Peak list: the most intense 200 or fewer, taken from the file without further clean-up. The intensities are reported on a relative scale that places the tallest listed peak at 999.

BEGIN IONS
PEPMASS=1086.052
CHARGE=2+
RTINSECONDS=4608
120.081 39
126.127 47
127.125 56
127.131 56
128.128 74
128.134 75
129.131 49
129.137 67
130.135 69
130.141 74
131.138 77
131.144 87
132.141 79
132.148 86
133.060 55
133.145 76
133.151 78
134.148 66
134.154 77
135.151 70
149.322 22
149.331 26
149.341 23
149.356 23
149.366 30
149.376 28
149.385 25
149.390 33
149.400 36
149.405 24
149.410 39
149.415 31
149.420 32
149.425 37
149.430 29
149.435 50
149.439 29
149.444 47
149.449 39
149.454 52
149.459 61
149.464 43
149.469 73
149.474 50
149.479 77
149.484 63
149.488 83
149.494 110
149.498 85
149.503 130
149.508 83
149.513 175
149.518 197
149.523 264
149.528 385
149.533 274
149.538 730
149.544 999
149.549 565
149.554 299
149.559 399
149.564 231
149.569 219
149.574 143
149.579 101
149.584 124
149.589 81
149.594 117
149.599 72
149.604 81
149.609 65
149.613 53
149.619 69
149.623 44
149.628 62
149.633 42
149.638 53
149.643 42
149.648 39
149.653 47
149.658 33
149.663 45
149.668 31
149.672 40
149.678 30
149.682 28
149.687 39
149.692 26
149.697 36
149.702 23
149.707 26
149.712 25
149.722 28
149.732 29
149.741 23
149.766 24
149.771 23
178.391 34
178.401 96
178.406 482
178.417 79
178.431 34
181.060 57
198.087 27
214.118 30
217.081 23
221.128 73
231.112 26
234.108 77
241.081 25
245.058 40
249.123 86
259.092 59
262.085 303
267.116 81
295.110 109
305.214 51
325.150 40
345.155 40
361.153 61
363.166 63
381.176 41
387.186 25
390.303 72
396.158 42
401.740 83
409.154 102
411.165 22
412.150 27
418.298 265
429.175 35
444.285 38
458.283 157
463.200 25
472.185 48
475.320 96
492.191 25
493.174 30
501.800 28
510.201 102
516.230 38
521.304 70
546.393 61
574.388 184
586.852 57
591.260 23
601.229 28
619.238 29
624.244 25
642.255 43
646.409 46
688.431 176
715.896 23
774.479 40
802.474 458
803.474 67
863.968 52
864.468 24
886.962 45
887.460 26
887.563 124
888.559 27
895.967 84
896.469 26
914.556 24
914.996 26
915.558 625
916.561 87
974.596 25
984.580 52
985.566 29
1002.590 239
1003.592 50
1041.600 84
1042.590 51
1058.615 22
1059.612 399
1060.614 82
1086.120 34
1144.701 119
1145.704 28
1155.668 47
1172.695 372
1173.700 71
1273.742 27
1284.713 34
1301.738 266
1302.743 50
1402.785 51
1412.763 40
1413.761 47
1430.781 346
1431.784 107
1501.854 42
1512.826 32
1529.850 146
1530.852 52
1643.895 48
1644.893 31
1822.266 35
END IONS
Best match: [+304.2071]-LGVNNISGIEEVNM[+15.9949]FTN, 99%
Modifications: a TMTpro tag on the N-terminus and oxidation on M14; Explained intensity: 40%; Peptide ends: one end was not made by the enzyme; Residues whose order the peaks leave open: T16-N17
Assignments:
120.081,F immonium
126.127,reporter
127.125,reporter
127.131,reporter
128.128,reporter
128.134,reporter
129.131,reporter
129.137,reporter
130.135,reporter
130.141,reporter
131.138,reporter
131.144,reporter
132.141,reporter
132.148,reporter
133.145,reporter
133.151,reporter
134.148,reporter
134.154,reporter
135.151,reporter
217.081,y2-NH3
234.108,y2
305.214,intact tag
361.153,int VNM[+15.9949]
363.166,y3-H2O
381.176,y3
387.186,int SGIE
390.303,a1
396.158,int M[+15.9949]FT
409.154,int NM[+15.9949]F
418.298,b1
475.320,b2
510.201,y4-H2O
546.393,a3
574.388,b3
624.244,y5-H2O
642.255,y5
688.431,b4
774.479,a5
802.474,b5
803.474,b5 isotope
887.563,a6
888.559,a6 isotope
915.558,b6
916.561,b6 isotope
974.596,a7
984.580,b7-H2O
985.566,b7-NH3
1002.590,b7
1003.592,b7 isotope
1041.600,b8-H2O
1042.590,b8-NH3
1059.612,b8
1060.614,b8 isotope
1144.701,a9
1145.704,a9 isotope
1155.668,b9-NH3
1172.695,b9
1173.700,b9 isotope
1273.742,a10
1284.713,b10-NH3
1301.738,b10
1302.743,b10 isotope
1402.785,a11
1412.763,b11-H2O
1413.761,b11-NH3
1430.781,b11
1431.784,b11 isotope
1501.854,a12
1512.826,b12-NH3
1529.850,b12
1530.852,b12 isotope
1643.895,b13
1644.893,b13 isotope

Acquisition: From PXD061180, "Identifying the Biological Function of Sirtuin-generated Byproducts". Origin (species): Homo sapiens. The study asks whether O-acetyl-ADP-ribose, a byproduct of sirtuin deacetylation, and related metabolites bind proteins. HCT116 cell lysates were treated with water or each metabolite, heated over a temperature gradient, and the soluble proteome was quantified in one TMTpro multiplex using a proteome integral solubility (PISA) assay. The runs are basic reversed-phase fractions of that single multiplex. Proteins were digested with trypsin. Instrument: Orbitrap Fusion Lumos (fragmentation by HCD).